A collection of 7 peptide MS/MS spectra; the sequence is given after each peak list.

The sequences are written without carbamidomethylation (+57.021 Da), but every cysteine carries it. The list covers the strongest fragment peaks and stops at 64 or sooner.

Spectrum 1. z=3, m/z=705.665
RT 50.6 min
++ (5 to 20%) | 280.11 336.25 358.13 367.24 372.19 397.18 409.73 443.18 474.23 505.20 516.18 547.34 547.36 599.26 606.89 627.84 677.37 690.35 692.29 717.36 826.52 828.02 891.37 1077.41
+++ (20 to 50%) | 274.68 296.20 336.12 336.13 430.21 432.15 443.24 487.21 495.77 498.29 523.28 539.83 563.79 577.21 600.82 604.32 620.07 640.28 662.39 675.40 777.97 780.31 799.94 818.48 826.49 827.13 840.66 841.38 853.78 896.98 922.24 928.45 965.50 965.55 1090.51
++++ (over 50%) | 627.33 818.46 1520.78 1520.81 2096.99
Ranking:
  QMGYDPSEELFGVDFKPR: 90%
Modifications: none | Cleavages seen: 7 of 17 | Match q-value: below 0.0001 | Residues whose order the peaks leave open: Q1-M2, G3-D5, S7-E8, E9-L10, G12-D14, F15-R18
Labelled peaks: 409.73 [y(7)++] | 547.34 [y(4)+] | 577.21 [b(5)-H2O+] | 604.32 [y(10)++] | 692.29 [b(6)+] | 818.46 [y(7)+] | 928.45 [y(16)++] | 965.50 [y(8)+] | 1520.78 [y(13)+]

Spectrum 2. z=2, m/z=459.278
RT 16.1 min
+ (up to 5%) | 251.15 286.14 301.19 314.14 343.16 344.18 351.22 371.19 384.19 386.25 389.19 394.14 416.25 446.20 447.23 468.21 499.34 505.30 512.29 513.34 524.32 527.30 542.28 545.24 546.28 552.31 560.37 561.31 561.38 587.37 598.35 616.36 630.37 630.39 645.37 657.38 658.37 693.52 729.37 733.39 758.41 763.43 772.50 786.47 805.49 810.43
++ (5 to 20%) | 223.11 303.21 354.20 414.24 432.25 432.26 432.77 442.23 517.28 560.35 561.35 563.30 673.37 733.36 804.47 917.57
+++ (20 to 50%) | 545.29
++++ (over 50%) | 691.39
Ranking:
  LIMKEGVK: 98%
Modifications: none | Cleavages seen: 5 of 7 | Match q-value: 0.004 | Protein match: Phosphoribulokinase, chloroplastic (At1g32060, P25697) | Residues: 263-270 | Residues whose order the peaks leave open: G6-K8
Labelled peaks: 303.21 [y(3)+] | 414.24 [y(4)-H2O+] | 432.25 [y(4)+] | 560.35 [y(5)+] | 673.37 [y(6)-H2O+] | 691.39 [y(6)+] | 786.47 [y(7)-H2O+] | 804.47 [y(7)+]

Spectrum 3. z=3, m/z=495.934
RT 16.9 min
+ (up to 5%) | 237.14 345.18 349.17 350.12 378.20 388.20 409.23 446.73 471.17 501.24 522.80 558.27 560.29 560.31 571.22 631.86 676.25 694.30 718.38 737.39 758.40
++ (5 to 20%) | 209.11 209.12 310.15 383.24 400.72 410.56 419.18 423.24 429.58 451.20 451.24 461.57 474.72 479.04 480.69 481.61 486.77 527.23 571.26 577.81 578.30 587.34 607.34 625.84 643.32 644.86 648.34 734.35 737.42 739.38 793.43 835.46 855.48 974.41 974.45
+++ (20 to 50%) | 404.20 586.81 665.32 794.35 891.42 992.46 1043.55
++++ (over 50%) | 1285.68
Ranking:
  SLIEAHVEKTGSSK: 90%
Modifications: none | Cleavages seen: 6 of 13 | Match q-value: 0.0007 | Residues whose order the peaks leave open: S1-L2, A5-H6, V7-E8, K9-T10, G11-K14
Labelled peaks: 378.20 [y(4)+] | 409.23 [y(8)-H2O++] | 451.24 [internal IEAH] | 586.81 [y(11)++] | 607.34 [y(6)+] | 718.38 [y(7)-H2O+] | 835.46 [y(8)+] | 1043.55 [y(10)+] | 1285.68 [y(12)+]

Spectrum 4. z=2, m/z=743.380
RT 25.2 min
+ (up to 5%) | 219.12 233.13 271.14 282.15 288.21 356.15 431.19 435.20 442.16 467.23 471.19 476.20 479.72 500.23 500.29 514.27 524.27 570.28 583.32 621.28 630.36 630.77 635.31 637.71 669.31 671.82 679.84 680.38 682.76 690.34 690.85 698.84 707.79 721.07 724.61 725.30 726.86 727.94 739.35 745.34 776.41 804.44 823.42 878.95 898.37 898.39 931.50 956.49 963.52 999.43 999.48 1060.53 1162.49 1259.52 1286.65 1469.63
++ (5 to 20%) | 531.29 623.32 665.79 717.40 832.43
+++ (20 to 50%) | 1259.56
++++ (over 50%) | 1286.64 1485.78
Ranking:
  AKPEEVDSVGADLR: 90%
Modifications: none | Cleavages seen: 8 of 13 | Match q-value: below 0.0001 | Residues whose order the peaks leave open: A1-K2, P3-E4, G10-D12, L13-R14
Labelled peaks: 288.21 [y(2)+] | 356.15 [internal PEE] | 431.19 [internal EVDS] | 514.27 [y(5)-NH3+] | 531.29 [y(5)+] | 630.36 [y(6)+] | 635.31 [y(12)-NH3++] | 717.40 [y(7)+] | 832.43 [y(8)+] | 931.50 [y(9)+] | 1060.53 [y(10)+] | 1286.64 [y(12)+] | 1485.78 [prec+]

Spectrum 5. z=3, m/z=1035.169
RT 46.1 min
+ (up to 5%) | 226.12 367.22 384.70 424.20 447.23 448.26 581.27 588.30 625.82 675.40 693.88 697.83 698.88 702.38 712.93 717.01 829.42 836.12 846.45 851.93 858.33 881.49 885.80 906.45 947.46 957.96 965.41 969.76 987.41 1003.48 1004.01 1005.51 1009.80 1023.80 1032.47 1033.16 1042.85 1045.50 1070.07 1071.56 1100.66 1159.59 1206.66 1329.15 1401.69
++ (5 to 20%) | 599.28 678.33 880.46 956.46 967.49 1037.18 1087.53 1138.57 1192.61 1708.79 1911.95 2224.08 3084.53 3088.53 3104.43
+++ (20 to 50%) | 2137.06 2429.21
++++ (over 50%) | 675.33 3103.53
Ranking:
  HSSSISPALSPQPLGSYGSYGQNIPMGSQR: 90%
Modifications: none | Cleavages seen: 8 of 29 | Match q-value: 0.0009 | Residues whose order the peaks leave open: H1-S6, P7-L9, P11-Q12, P13-Y17, G18-Y20, G21-I24, P25-M26, G27-R30
Labelled peaks: 447.23 [y(4)+] | 581.27 [b(6)-H2O+] | 588.30 [b(12)-NH3++] | 599.28 [b(6)+] | 675.33 [y(6)+] | 678.33 [b(7)-H2O+] | 697.83 [y(13)++] | 880.46 [b(9)+] | 947.46 [y(18)-H2O++] | 956.46 [y(18)++] | 967.49 [b(10)+] | 1087.53 [y(10)+] | 1192.61 [b(12)+] | 1329.15 [b(26)++] | 2137.06 [y(20)+] | 2224.08 [y(21)+] | 2429.21 [b(24)+] | 3103.53 [prec+]

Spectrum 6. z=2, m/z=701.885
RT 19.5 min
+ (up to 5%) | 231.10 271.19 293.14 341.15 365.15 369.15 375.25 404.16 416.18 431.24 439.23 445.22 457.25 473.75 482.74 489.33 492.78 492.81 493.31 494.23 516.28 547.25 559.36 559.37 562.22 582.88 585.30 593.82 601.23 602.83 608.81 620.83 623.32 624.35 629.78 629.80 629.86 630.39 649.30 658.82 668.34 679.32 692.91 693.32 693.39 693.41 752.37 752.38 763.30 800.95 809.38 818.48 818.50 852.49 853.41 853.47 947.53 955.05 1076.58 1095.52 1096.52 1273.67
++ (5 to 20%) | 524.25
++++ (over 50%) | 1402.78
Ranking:
  KAQQETSAALLSR: 90%
Modifications: none | Cleavages seen: 2 of 12 | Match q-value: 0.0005 | Residues whose order the peaks leave open: K1-E5, T6-A8, A9-R13
Labelled peaks: 439.23 [b(4)-NH3+] | 559.36 [y(5)+] | 585.30 [b(5)+] | 668.34 [b(6)-H2O+] | 818.48 [y(8)+] | 1402.78 [prec+]

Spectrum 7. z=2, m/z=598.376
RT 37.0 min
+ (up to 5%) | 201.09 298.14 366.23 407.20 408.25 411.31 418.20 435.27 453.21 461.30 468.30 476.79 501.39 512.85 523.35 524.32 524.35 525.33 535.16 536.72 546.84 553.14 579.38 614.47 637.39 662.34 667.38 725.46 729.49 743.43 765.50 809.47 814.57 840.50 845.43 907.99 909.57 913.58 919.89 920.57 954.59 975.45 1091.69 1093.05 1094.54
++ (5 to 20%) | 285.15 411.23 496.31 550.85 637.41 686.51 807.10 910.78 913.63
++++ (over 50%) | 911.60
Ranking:
  NGLPEAILIKK: 90%
Modifications: none | Cleavages seen: 5 of 10 | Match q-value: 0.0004 | Residues whose order the peaks leave open: N1-G2, P4-A6, L8-K10
Labelled peaks: 285.15 [b(3)+] | 298.14 [internal PEA] | 501.39 [y(4)+] | 512.85 [y(9)++] | 524.32 [internal PEAIL] | 525.33 [b(10)++] | 614.47 [y(5)+] | 911.60 [y(8)+]

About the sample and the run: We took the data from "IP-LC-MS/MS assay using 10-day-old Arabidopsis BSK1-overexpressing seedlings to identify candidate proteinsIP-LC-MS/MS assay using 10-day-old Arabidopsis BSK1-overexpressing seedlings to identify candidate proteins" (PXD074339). Source species: Arabidopsis thaliana. The protease used was trypsin. Peptides were fragmented with CID and the spectra were recorded on timsTOF Pro.